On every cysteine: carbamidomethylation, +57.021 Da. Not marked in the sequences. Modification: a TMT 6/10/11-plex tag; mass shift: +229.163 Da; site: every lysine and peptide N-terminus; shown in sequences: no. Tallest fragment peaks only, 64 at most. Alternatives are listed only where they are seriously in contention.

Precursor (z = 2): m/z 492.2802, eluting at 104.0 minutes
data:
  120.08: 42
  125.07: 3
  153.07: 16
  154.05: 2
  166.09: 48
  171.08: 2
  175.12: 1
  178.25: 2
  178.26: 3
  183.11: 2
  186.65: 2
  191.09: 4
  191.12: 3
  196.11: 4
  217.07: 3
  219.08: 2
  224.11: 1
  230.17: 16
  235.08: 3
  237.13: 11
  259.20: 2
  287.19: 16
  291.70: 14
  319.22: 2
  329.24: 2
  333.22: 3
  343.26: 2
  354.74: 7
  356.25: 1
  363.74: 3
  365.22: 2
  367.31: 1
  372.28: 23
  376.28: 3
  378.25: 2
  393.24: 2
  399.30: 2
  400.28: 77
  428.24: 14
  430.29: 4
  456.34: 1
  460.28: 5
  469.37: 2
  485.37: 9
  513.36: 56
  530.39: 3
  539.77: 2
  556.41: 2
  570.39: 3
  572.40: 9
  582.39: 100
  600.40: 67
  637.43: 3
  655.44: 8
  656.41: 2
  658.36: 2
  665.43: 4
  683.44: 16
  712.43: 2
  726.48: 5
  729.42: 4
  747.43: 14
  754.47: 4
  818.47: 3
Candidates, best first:
* GILSM(ox)AF (prob. 99%)
PTMs: oxidation on M5
Calculated mass: 982.5360 Da
Precursor error: +10.0 ppm
Share of listed intensity explained: 78%
Bond coverage: 6 of 6
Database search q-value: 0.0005
Protein: Uncharacterized protein (Dhaf_3125, B8G087)
Residues: 73-79
Observed mass: 982.546 Da
Order not fixed by the main ion series: none
Peaks accounted for:
ion	m/z
F immonium	120.08
y_1	166.09
int(M(ox)A-CO)	191.09
int(SM(ox)-H2O)	217.07
int(M(ox)A)	219.08
intact tag	230.17
int(SM(ox))	235.08
y_2	237.13
a_1	259.20
b_1	287.19
a_2	372.28
b_2	400.28
precursor-CH4SO^2	460.28
a_3	485.37
b_3	513.36
a_4	572.40
b_4-H2O	582.39
b_4	600.40
b_5-CH4SO	683.44
b_5-H2O	729.42
b_5	747.43
b_6-CH4SO	754.47
b_6	818.47

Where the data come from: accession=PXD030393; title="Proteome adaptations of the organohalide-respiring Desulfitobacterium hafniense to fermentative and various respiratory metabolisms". organism=Desulfitobacterium hafniense DCB-2. Experimental condition: strain: DCB-2; material: cells; extract: OFF-Gel peptide fraction; fraction: 07. The proteins had been digested by trypsin. Instrument: Orbitrap Fusion Lumos (fragmentation by HCD).